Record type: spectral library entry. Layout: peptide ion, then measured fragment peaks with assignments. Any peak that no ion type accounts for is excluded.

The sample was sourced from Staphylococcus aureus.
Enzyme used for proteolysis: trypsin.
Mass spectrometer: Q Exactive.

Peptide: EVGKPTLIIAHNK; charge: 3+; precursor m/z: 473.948
129.102 35 y1-H2O
130.086 10 y1-NH3
147.112 16 y1
201.123 32 a2
261.155 35 y2
291.671 8 y5++
294.181 14 internal-PTL-H2O
312.191 14 internal-PTL
322.186 10 internal-IAH
323.145 7 internal-AHN
381.187 6 y3-NH3
398.213 35 y3
469.251 68 y4
582.334 100 y5
594.323 23 b6-H2O
695.419 37 y6
707.407 49 b7-H2O
725.417 18 b7
808.501 9 y7
820.490 15 b8-H2O
838.502 7 b8
1006.604 18 y9
How sure: secure, 99%

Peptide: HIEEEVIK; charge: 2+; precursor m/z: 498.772
129.102 26 y1-H2O
130.086 29 y1-NH3
147.112 43 y1
223.155 86 a2
242.186 4 y2-H2O
251.150 55 b2
259.092 6 internal-EE
260.196 30 y2
358.160 5 internal-EEV
359.264 11 y3
362.182 13 b3-H2O
370.123 6 internal-EEE-H2O
380.192 9 b3
388.134 16 internal-EEE
487.203 16 internal-EEEV
488.306 5 y4
501.217 8 internal-IEEE
509.234 21 b4
610.280 8 a5
617.349 8 y5
620.266 4 b5-H2O
638.276 92 b5
709.349 19 a6
719.334 6 b6-H2O
728.379 8 y6-H2O
737.345 100 b6
746.391 66 y6
850.430 15 b7
859.475 54 y7
How sure: secure, 99%

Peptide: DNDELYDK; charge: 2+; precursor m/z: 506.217
129.102 31 y1-H2O
130.086 19 y1-NH3
136.075 13 immonium Y
147.112 48 y1
202.082 11 a2
212.066 12 b2-H2O
230.076 27 b2
244.129 15 y2-H2O
262.139 89 y2
328.077 10 b3-NH3
345.104 13 b3
358.160 19 internal-DEL
392.180 10 internal-LYD
425.202 100 y3
457.119 20 b4-NH3
474.146 8 b4
538.290 75 y4
649.318 21 y5-H2O
667.329 42 y5
782.353 68 y6
879.371 9 y7-NH3
How sure: secure, 99%

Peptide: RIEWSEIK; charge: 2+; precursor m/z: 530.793
129.102 8 y1-H2O
130.086 8 y1-NH3
147.113 13 y1
159.091 1 immonium W
260.196 17 y2
399.235 7 b3
476.270 4 y4
585.314 5 b4
644.347 3 a5
654.334 7 b5-H2O
662.347 1 y5
672.345 10 b5
773.393 21 a6
783.377 3 b6-H2O
801.388 100 b6
886.477 11 a7
904.478 2 y7
914.473 20 b7
How sure: secure, 99%

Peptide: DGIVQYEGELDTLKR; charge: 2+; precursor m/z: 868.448
173.055 2 b2
175.118 7 y1
228.134 9 internal-VQ
258.144 15 a3
286.139 76 b3
303.213 5 y2
357.213 2 a4
385.207 20 b4
403.160 3 internal-QYE-H2O
416.295 3 y3
421.167 2 internal-QYE
495.255 3 b5-H2O
513.264 8 b5
517.345 25 y4
632.371 13 y5
745.454 17 y6
810.933 11 y14++
874.501 11 y7
913.506 3 y8-H2O
931.518 63 y8
1042.552 8 y9-H2O
1060.562 70 y9
1205.607 3 y10-H2O
1223.625 100 y10
1333.669 20 y11-H2O
1334.656 16 y11-NH3
1351.682 81 y11
1450.751 51 y12
How sure: secure, 99%

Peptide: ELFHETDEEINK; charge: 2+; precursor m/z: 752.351
120.080 8 immonium F
129.102 20 y1-H2O
130.086 6 y1-NH3
147.112 12 y1
215.138 21 a2
225.122 6 b2-H2O
243.133 16 b2
243.144 4 y2-H2O
257.139 4 internal-FH-CO
261.155 52 y2
267.108 8 internal-HE
285.134 14 internal-FH
374.239 19 y3
475.166 4 internal-ETDE
483.181 5 internal-HETD
499.265 11 a4
503.283 9 y4
509.250 12 b4-H2O
527.260 17 b4
565.734 5 b9++
628.307 6 a5
632.323 18 y5
638.292 14 b5-H2O
656.303 24 b5
739.339 7 b6-H2O
747.348 9 y6
757.348 9 b6
848.397 33 y7
854.363 24 b7-H2O
872.377 15 b7
959.434 12 y8-H2O
977.439 55 y8
983.409 17 b8-H2O
1001.419 25 b8
1096.486 5 y9-H2O
1102.467 6 a9
1112.449 28 b9-H2O
1114.498 100 y9
1130.460 59 b9
1215.551 5 a10
1225.533 17 b10-H2O
1243.544 21 b10
1261.565 60 y10
1339.573 7 b11-H2O
1374.647 7 y11
How sure: secure, 99%